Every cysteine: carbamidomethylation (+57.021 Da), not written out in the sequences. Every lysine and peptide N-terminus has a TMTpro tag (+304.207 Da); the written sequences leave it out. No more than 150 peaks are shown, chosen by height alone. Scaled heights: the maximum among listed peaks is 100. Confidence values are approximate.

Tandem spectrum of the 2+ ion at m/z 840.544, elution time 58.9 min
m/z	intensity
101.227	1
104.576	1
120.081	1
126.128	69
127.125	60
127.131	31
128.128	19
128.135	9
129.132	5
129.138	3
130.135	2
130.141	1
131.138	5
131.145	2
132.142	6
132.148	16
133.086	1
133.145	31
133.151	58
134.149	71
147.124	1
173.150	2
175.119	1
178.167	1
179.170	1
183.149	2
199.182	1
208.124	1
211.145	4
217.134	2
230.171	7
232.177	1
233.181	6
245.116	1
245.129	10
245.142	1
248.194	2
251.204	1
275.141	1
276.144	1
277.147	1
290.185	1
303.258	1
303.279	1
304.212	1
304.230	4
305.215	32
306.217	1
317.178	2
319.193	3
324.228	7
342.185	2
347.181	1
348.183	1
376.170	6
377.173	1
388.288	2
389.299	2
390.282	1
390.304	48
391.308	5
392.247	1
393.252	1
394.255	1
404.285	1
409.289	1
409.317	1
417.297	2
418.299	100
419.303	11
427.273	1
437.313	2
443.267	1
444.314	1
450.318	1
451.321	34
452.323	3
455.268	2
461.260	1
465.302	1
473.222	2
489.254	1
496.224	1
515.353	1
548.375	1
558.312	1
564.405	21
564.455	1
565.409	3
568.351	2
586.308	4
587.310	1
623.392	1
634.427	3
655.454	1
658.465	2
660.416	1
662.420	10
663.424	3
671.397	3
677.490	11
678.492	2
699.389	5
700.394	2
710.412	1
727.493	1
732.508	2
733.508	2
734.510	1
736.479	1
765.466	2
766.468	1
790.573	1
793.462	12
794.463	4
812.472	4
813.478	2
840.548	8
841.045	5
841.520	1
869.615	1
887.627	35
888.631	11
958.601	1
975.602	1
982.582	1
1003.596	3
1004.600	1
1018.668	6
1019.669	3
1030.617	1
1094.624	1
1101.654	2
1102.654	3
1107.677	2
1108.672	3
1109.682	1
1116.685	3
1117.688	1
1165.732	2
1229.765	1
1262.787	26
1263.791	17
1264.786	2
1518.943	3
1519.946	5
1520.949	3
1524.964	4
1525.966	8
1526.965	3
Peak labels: 451.321 -> y1+, 564.405 -> y2+, 677.490 -> y3+, 790.573 -> y4+, 887.627 -> y5+, 444.314 -> y5++, 1018.668 -> y6+, 1165.732 -> y7+, 1262.787 -> y8+, 418.299 -> b1+, 515.353 -> b2+, 662.420 -> b3+, 793.462 -> b4+, 1003.596 -> b6+, 1116.685 -> b7+, 1229.765 -> b8+, 390.304 -> a1+, 634.427 -> a3+, 765.466 -> a4+, 975.602 -> a6+, 840.548 -> precursor++, 183.149 -> internal PL-CO, 211.145 -> internal PL, 217.134 -> internal PF-CO, 245.129 -> internal PF, 324.228 -> internal PLL, 342.185 -> internal MPL, 376.170 -> internal PFM, 437.313 -> internal PLLL, 455.268 -> internal MPLL, 473.222 -> internal PFMP, 489.254 -> internal FMPL, 586.308 -> internal PFMPL, 699.389 -> internal PFMPLL, 120.081 -> imm. F, 305.215 -> cleaved tag, 126.128 -> reporter, 127.125 -> reporter, 127.131 -> reporter, 128.128 -> reporter, 128.135 -> reporter, 129.132 -> reporter, 129.138 -> reporter, 130.135 -> reporter, 130.141 -> reporter, 131.138 -> reporter, 131.145 -> reporter, 132.142 -> reporter, 132.148 -> reporter, 133.145 -> reporter, 133.151 -> reporter, 134.149 -> reporter, 306.217 -> cleaved tag isotope, 377.173 -> internal PFM isotope, 391.308 -> a1+ isotope, 419.303 -> b1+ isotope, 452.323 -> y1+ isotope, 565.409 -> y2+ isotope, 587.310 -> internal PFMPL isotope, 663.424 -> b3+ isotope, 678.492 -> y3+ isotope, 700.394 -> internal PFMPLL isotope, 766.468 -> a4+ isotope, 794.463 -> b4+ isotope, 841.045 -> precursor++ isotope, 888.631 -> y5+ isotope, 1004.600 -> b6+ isotope, 1019.669 -> y6+ isotope, 1117.688 -> b7+ isotope, 1263.791 -> y8+ isotope, 1264.786 -> y8+ 2nd isotope
Peptide matches: {"IPFMPLLLK": "low, 50%", "IPFMPLLIK": "low, 50%"}

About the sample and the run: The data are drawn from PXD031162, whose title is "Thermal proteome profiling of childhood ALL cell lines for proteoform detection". Sample organism: Homo sapiens. Conditions of this sample: material: cells; health: childhood B cell precursor acute lymphoblastic leukemia; extract: soluble protein after heat treatment; fraction: 56. The proteins were cleaved with trypsin. MS/MS on Q Exactive HF, fragmentation by HCD.